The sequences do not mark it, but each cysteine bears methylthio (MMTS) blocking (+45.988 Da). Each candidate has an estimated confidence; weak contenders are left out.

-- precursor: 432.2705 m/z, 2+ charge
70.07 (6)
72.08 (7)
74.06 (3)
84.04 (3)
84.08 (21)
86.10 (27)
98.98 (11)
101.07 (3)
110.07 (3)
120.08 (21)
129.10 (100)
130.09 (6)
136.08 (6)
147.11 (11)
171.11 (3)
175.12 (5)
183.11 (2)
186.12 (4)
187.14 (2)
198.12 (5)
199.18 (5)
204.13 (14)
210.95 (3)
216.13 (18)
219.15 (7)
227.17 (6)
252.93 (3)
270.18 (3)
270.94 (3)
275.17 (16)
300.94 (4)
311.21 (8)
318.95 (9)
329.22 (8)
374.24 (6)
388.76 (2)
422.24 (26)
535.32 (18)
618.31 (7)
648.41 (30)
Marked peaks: y1 +K (147.11); y4 +GAF (422.24); y5 +L (535.32); y6 +L (648.41); b2 +KS (216.13); b3 +L (329.22); y1-18 (129.10); y1-17 (130.09); b2-18 (198.12); b3-18 (311.21); internal-LG (171.11); internal-LL-28 (199.18); internal-LL (227.17); imm(K-17) (84.08); imm(L/I) (86.10); imm(F) (120.08)
Match: KSLLGAFK, high, 85%; else SKLLGAFK, very low, 10%
Two adjacent residues could be the other way round.
Chemical formula: C41H70N10O10
Calculated monoisotopic mass: 862.5276 Da
Precursor error: -1.4 ppm
Matched intensity: 71%
Cleavages seen: 4 of 7
Specificity: one end was not made by the enzyme
Residues whose order the peaks leave open: K1-S2, G5-F7

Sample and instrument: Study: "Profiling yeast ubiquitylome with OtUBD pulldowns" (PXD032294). Taxonomy: Saccharomyces cerevisiae. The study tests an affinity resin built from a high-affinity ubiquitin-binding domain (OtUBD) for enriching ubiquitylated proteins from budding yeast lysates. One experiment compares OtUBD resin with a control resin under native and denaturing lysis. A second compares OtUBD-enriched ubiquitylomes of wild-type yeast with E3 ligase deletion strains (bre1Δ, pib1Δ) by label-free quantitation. Conditions of this sample: material: whole cell lysate, affinity pulldown eluate; medium: YPD; time: mid-exponential phase. Digestion was done with trypsin. Mass spectrometer used: Q Exactive.